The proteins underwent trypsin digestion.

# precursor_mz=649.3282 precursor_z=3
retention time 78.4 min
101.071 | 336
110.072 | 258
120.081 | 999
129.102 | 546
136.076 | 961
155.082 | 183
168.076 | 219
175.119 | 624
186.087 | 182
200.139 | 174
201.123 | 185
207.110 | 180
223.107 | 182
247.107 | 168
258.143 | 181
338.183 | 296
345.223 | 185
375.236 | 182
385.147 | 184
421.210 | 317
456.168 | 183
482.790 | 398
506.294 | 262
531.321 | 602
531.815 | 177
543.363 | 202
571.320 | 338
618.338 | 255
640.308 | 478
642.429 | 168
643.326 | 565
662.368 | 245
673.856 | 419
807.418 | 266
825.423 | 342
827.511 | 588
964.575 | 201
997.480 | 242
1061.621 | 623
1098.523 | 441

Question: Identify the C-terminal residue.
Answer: That is arginine (R).

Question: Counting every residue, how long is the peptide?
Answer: Its length is 17 residues.

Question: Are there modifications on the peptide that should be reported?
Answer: Yes, propionamide on C7.

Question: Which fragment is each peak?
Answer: {"175.119": "y1 +R", "345.223": "y3 +AV", "543.363": "y5 +VV", "642.429": "y6 +V", "827.511": "y8 +GQ", "964.575": "y9 +H", "482.790": "y9++", "1061.621": "y10 +P", "531.321": "y10++", "618.338": "y11++ +C[Propionamide]", "807.418": "y14++ +SYQ", "186.087": "b2 +QG", "673.856": "y12-NH3++", "168.076": "b2-H2O", "101.071": "a1", "643.326": "parent-H2O+++", "110.072": "imm H", "120.081": "imm F", "136.076": "imm Y"}

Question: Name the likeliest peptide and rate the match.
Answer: QGFSYQC[Propionamide]PHGQVVVAVR (prob. 90%)

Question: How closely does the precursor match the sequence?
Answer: From the calculated m/z, 649.3282, an error of 0.0 ppm follows.

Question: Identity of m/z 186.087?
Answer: The ion b2 gives the peak at m/z 186.087; it corresponds to the first 2 residues (QG), charge 1+.

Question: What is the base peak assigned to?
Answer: The identity of the m/z 120.081 peak is imm F: the immonium ion of phenylalanine.

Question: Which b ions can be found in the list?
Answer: b2.